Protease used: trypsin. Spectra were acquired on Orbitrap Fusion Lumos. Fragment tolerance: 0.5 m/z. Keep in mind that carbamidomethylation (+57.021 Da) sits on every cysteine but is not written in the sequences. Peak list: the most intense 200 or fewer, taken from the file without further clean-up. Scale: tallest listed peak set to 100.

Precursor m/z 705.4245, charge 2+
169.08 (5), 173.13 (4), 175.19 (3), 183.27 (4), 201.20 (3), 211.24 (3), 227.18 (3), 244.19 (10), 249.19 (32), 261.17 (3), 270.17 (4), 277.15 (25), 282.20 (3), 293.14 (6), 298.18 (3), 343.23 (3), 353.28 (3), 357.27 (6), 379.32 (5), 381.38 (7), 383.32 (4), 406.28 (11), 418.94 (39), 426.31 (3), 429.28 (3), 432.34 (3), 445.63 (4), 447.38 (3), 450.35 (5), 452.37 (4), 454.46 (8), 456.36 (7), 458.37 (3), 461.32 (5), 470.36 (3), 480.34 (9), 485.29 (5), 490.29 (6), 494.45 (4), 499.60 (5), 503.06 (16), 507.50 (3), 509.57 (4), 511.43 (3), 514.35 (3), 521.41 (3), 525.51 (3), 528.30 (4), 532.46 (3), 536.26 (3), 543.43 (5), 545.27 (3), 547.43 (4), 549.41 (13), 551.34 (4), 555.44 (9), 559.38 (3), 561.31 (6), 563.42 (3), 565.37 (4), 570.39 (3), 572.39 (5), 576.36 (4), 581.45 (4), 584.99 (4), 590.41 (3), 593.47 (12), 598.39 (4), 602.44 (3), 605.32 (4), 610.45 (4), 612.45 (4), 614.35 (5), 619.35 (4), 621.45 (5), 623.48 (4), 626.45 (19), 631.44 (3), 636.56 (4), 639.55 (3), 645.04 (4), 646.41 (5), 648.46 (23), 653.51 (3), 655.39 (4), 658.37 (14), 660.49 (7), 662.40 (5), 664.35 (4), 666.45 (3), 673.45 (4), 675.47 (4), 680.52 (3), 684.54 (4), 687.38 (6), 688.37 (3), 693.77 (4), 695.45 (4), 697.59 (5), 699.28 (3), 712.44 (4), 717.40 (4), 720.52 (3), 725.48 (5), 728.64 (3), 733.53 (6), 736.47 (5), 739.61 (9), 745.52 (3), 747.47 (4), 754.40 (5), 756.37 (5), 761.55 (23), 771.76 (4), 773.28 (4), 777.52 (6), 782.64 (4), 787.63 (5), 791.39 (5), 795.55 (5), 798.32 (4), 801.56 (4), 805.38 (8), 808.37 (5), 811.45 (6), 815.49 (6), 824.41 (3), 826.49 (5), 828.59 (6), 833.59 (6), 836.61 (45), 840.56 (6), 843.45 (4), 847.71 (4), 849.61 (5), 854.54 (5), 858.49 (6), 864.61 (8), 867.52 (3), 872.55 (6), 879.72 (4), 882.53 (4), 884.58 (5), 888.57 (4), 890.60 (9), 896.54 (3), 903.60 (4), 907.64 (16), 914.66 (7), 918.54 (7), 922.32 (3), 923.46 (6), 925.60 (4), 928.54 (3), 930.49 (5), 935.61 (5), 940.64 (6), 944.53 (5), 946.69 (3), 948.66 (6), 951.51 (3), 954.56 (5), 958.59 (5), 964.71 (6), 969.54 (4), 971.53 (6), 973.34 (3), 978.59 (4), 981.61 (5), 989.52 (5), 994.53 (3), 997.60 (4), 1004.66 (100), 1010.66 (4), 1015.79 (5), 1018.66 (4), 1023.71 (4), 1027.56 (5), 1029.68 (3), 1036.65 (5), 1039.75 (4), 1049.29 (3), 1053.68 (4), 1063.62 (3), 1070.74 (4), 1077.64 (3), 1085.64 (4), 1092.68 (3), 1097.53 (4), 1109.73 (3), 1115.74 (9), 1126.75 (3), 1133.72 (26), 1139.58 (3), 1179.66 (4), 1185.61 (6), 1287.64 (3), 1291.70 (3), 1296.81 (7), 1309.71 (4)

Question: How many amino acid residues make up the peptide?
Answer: The peptide has 13 residues.

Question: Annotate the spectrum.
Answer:
  244.19 y2+ +PK
  357.27 y3+ +L
  456.36 y4+ +V
  555.44 y5+ +V
  626.45 y6+ +A
  739.61 y7+ +I
  836.61 y8+ +P
  418.94 y8++
  907.64 y9+ +A
  454.46 y9++
  1004.66 y10+ +P
  503.06 y10++
  1133.72 y11+ +E
  1296.81 y12+ +Y
  277.15 b2+ +IY
  406.28 b3+ +E
  954.56 b9+
  1053.68 b10+ +V
  890.60 y9-NH3+
  1115.74 y11-H2O+
  485.29 b4-H2O+
  249.19 a2+

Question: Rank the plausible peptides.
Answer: IYEPAPIAVVLPK - 0.99

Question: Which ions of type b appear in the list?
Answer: b2, b3, b9 and b10.

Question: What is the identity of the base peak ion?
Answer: m/z 1004.66: y10+, the last 10 residues (PAPIAVVLPK), charge 1+.

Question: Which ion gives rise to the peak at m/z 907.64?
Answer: The peak at m/z 907.64 comes from y9+, that is, the last 9 residues (APIAVVLPK), charge 1+.

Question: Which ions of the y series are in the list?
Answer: y2, y3, y4, y5, y6, y7, y8, y9, y10, y11 and y12.